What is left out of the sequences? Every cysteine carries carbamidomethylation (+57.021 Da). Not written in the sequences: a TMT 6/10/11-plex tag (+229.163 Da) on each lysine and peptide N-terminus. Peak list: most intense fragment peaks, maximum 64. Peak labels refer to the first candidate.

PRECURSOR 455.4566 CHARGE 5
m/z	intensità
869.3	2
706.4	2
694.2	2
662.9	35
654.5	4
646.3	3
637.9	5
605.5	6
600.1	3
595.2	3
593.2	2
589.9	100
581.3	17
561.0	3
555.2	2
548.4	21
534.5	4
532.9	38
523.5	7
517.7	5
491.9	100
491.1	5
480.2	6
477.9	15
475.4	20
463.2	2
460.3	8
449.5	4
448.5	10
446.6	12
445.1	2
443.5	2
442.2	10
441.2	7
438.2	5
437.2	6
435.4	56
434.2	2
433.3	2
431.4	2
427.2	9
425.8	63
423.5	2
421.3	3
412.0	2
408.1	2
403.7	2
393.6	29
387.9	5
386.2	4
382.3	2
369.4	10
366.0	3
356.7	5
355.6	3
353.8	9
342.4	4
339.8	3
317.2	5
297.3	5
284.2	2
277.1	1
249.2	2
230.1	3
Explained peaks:
589.9,y9^2
491.9,b6^2
425.8,y6^2
435.4,b5^2
532.9,y8^2
662.9,b9^2
393.6,y9^3
548.4,b7^2
475.4,y7^2
369.4,y5^2
353.8,b4^2
605.5,b8^2
480.2,b2
646.3,y10^2
Peptide candidates:
1. LHLIYLINDVLHHCQR, 99%
PTMs: only the fixed ones | Molecular formula: C100[13C]4H166N29[15N]O25S | Calculated mass: 2272.2466 Da | Explained intensity: 69% | Cleavages seen: 9 of 15 | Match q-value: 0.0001 | Protein match: Calcium homeostasis endoplasmic reticulum protein (Cherp, Q8CGZ0) | Protein positions: 212-227 | Organism: Mus musculus | Precursor neutral mass: 2272.247 Da

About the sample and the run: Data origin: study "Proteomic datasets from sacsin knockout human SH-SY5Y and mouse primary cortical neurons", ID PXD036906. The biological source of the sample is Mus musculus. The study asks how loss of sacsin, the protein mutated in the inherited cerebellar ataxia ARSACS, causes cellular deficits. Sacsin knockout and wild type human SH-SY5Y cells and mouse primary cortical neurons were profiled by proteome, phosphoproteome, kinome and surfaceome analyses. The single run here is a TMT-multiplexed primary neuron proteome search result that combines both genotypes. Peptides were generated by digestion with trypsin. Fragmentation mode: CID. Expect fragment mass errors of up to 0.5 m/z.